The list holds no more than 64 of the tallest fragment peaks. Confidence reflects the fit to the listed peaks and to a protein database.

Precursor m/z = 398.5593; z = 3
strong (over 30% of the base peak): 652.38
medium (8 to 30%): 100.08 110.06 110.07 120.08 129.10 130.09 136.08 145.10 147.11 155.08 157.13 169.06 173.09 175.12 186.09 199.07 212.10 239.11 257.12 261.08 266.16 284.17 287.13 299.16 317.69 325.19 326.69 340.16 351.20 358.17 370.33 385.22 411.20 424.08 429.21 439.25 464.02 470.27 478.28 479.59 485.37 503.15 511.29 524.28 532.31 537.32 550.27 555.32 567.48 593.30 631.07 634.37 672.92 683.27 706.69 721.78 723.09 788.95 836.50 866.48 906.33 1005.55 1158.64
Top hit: ATGQALPGLTHK, probability 99%
Mods: none | Formula: C52H88N16O16 | Calculated mass: 1192.6564 Da | Precursor mass error: -0.3 ppm | From protein: peptidylprolyl isomerase (CHLRE_01g001750v5, A8JD56) | Protein positions: 273-284 | Organism: Chlamydomonas reinhardtii | Residues whose order the peaks leave open: A1-T2, G3-Q4, G8-L9
Ions assigned: 147.11 -> y1, 284.17 -> y2, 385.22 -> y3, 555.32 -> y5, 652.38 -> y6, 326.69 -> y6²⁺, 836.50 -> y8, 511.29 -> y10²⁺, 173.09 -> b2, 358.17 -> b4, 429.21 -> b5, 524.28 -> b11²⁺, 129.10 -> y1-H2O, 130.09 -> y1-NH3, 266.16 -> y2-H2O, 537.32 -> y5-H2O, 634.37 -> y6-H2O, 317.69 -> y6-H2O²⁺, 155.08 -> b2-H2O, 212.10 -> b3-H2O, 340.16 -> b4-H2O, 411.20 -> b5-H2O, 145.10 -> a2, 186.09 -> internal-GQ, 239.11 -> internal-TH, 257.12 -> internal-GQA, 287.13 -> internal-TGQ, 110.07 -> imm. H

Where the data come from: Sample: Chlamydomonas reinhardtii. Sample details: material: soluble secretome of mating gametes; extract: SDS-PAGE gel slice, tryptic digest. The digestion used trypsin. The mass spectrometer was Orbitrap Fusion.